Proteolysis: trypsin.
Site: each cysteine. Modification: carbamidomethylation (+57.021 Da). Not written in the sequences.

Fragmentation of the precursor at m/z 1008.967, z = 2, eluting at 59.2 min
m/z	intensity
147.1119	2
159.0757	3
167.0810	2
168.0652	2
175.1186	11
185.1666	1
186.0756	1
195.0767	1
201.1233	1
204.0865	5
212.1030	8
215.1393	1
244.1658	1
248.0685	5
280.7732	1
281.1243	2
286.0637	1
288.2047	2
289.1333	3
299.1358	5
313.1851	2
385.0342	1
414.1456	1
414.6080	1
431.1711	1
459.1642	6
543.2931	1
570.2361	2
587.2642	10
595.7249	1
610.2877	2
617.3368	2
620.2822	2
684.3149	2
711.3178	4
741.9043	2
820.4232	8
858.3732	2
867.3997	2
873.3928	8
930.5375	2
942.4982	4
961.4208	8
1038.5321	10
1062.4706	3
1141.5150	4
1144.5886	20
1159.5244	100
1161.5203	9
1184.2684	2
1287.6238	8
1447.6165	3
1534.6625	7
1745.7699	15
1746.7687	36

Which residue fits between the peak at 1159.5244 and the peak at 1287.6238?
Taking the difference yields 128.0994, in agreement with lysine (K), residue mass 128.0950.

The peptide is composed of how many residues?
The peptide has 18 residues.

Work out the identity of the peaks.
175.1186 y1 +R
711.3178 y6
961.4208 y8 +SY
1062.4706 y9 +T
1159.5244 y10 +P
1287.6238 y11 +K
1534.6625 y13 +SC
1745.7699 y15 +PN
873.3928 y15++
159.0757 b2 +SA
1141.5150 y10-H2O
244.1658 a3
212.1030 int(PN)
248.0685 int(SC)
281.1243 int(PNS-H2O)
289.1333 int(CK)
299.1358 int(PNS)
459.1642 int(PNSC)
587.2642 int(PNSCK)
684.3149 int(PNSCKP)

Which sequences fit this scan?
SAIPNSCKPTSYGYGCVR
Confidence: confident
Could also be: none close

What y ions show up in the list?
y1, y6, y8, y9, y10, y11, y13 and y15.

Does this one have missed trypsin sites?
It has none.